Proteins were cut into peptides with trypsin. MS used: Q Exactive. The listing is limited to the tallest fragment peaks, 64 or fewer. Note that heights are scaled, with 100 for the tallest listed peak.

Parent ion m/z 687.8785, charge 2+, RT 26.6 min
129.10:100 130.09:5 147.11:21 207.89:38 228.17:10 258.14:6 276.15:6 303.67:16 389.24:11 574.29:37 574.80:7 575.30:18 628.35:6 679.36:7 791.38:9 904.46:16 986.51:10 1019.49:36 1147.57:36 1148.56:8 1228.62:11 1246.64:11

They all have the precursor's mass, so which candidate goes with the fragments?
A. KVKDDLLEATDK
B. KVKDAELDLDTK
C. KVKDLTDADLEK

Candidate C. b and y ions that find a matching peak: 7 for A, 7 for B and 12 for C.

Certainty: secure
Peak assignments:
129.10  y1-H2O
130.09  y1-NH3
147.11  y1
228.17  b2
258.14  y2-H2O
276.15  y2
389.24  y3
574.29  y10++
575.30  y5
679.36  parent-NH3++
791.38  y7
904.46  y8
986.51  b9
1019.49  y9
1147.57  y10
1246.64  y11